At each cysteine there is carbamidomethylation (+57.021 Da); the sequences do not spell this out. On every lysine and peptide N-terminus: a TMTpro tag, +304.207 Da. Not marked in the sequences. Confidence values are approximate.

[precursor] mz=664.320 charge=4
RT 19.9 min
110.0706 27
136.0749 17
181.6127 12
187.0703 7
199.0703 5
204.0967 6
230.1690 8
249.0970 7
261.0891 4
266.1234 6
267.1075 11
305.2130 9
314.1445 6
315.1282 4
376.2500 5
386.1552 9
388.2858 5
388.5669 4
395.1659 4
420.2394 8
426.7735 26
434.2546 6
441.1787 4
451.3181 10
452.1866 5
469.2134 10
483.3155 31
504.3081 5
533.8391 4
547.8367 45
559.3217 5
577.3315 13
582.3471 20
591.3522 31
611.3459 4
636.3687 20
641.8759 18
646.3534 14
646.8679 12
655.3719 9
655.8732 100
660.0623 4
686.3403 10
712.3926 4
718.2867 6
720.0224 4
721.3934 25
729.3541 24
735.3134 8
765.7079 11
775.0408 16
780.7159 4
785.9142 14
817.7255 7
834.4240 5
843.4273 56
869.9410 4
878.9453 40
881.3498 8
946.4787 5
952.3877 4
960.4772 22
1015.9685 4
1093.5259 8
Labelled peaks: 204.0967 [y2 +AN] | 469.2134 [y4 +HQ] | 735.3134 [y6 +HE] | 420.2394 [b1 +D] | 426.7735 [b2^2 +K] | 483.3155 [b3^2 +L] | 547.8367 [b4^2 +E] | 591.3522 [b5^2 +S] | 655.8732 [b6^2 +E] | 721.3934 [b7^2 +M] | 785.9142 [b8^2 +E] | 843.4273 [b9^2 +D] | 878.9453 [b10^2 +A] | 960.4772 [b11^2 +Y] | 686.3403 [b12^3 +H] | 1093.5259 [b13^2 +E] | 729.3541 [b13^3] | 775.0408 [b14^3 +H] | 817.7255 [b15^3 +Q] | 187.0703 [y2-NH3] | 314.1445 [y3-H2O] | 315.1282 [y3-NH3] | 452.1866 [y4-NH3] | 718.2867 [y6-NH3] | 881.3498 [y7-NH3] | 441.1787 [y7-NH3^2] | 952.3877 [y8-NH3] | 582.3471 [b5-H2O^2] | 646.8679 [b6-H2O^2] | 712.3926 [b7-H2O^2] | 834.4240 [b9-H2O^2] | 869.9410 [b10-H2O^2] | 660.0623 [p-NH3^4] | 249.0970 [int HE-H2O] | 261.0891 [int EM] | 266.1234 [int HQ] | 267.1075 [int HE] | 395.1659 [int EHQ] | 110.0706 [H immonium] | 136.0749 [Y immonium] | 305.2130 [whole tag]
ID: DKLESEMEDAYHEHQAN (prob. 0.99)
PTMs: only the fixed ones | Molecular formula: C100[13C]14H174N26[15N]4O40S | Theoretical neutral mass: 2653.2575 Da | Share of listed intensity explained: 78% | Cleavages seen: 15 of 16 | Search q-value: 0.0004 | Source protein: Splicing factor, proline- and glutamine-rich (SFPQ, P23246) | Residues: 517-533 | Observed mass: 2653.251 Da | Peptide ends: one end was not made by the enzyme

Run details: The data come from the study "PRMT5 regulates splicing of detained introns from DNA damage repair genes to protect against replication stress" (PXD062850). The biological material was derived from Homo sapiens. Sample details: material: Merkel cell carcinoma cells. Proteins were proteolysed with trypsin. How were the spectra acquired? On Orbitrap Eclipse, using HCD.